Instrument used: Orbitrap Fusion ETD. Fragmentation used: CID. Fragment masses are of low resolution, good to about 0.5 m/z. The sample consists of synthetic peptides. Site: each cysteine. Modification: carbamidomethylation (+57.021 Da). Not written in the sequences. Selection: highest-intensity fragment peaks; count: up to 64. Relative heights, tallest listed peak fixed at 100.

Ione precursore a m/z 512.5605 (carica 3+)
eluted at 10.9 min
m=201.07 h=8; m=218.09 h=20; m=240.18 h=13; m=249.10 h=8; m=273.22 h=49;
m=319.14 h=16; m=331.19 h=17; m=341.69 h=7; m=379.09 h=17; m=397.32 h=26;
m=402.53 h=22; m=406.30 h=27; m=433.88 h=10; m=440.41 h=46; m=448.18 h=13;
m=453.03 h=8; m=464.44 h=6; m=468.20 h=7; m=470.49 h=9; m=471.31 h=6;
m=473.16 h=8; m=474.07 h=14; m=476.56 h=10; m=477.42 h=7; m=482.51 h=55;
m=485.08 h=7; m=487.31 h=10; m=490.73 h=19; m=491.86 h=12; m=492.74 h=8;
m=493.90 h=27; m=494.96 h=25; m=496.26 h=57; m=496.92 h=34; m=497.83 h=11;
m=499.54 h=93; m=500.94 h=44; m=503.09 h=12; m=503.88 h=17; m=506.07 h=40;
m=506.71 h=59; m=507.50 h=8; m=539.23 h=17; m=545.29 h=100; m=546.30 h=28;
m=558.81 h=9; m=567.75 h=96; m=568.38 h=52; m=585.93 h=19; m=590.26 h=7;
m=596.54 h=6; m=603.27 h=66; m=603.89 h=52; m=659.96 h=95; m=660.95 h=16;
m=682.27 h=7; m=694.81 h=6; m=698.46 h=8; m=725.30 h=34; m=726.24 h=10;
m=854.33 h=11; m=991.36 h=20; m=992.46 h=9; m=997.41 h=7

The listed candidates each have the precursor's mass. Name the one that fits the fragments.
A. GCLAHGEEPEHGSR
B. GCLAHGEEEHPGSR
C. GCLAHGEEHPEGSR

C. Matches (b and y ions) = 18 for A, 18 for B and 22 for C.

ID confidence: 99%
Ions assigned:
319.14 → y3
448.18 → y4
545.29 → y5
273.22 → y5²⁺
682.27 → y6
341.69 → y6²⁺
406.30 → y7²⁺
997.41 → y9
499.54 → y9²⁺
567.75 → y10²⁺
379.09 → y10³⁺
603.27 → y11²⁺
402.53 → y11³⁺
659.96 → y12²⁺
440.41 → y12³⁺
493.90 → y13³⁺
218.09 → b2
331.19 → b3
539.23 → b5
725.30 → b7
854.33 → b8
991.36 → b9
496.26 → b9²⁺
558.81 → y10-H2O²⁺
487.31 → b9-H2O²⁺
506.71 → prec-H2O³⁺
546.30 → y5 13C
726.24 → b7 13C
992.46 → b9 13C